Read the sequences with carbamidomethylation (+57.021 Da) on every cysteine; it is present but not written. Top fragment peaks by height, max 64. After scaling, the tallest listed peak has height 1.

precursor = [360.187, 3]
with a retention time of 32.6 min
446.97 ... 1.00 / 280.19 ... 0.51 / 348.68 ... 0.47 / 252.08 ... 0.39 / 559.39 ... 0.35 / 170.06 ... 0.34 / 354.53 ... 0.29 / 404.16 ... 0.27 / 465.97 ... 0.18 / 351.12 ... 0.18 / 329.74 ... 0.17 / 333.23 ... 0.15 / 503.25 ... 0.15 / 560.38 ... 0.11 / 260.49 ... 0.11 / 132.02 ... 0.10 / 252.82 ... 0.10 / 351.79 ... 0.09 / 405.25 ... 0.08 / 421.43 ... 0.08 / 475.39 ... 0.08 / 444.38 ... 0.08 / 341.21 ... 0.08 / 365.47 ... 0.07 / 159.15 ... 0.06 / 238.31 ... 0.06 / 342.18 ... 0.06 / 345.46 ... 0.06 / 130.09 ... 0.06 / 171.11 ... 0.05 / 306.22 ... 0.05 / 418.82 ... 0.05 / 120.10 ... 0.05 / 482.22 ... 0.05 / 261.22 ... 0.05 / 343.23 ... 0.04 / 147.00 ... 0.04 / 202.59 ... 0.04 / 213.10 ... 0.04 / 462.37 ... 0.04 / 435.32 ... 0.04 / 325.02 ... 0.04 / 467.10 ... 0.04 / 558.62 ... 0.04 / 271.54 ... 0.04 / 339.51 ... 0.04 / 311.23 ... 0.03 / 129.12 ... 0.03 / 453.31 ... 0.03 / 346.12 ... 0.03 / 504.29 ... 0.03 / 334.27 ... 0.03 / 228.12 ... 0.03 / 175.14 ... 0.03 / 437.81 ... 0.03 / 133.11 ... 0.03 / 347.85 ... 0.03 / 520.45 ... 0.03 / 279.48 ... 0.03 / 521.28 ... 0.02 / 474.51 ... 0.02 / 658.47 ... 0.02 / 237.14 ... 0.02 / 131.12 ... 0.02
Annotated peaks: 333.23: y2, 462.37: y3, 559.39: y4, 280.19: y4^2, 658.47: y5, 329.74: y5^2, 446.97: y7^2, 421.43: b3, 520.45: b4, 354.53: prec-18^3, 560.38: y4 13C
Shortlist: {"WPHVPEWK": "99%"}
Mods: none
Elemental formula: C54H71N13O11
Monoisotopic mass: 1077.5396 Da
Explained intensity: 39%
Bonds covered: 5 of 7
Protein match: Large ribosomal subunit protein uL29m (Tb09.160.5240, Q38EM7)
Residues: 387-394
Taxon: Trypanosoma brucei
Measured neutral mass: 1077.539 Da
Order not fixed by the main ion series: P2-H3, W7-K8

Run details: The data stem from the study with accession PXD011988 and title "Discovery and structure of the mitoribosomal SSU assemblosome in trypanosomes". The biological source of the sample is Trypanosoma brucei brucei TREU927. Sample details: strain: TREU927; material: affinity-purified mitoribosomal small subunit assembly intermediate. Enzyme used for proteolysis: trypsin. The mass spectrometer used for acquisition was LTQ Orbitrap Elite. Fragment m/z values are accurate only to about 0.5.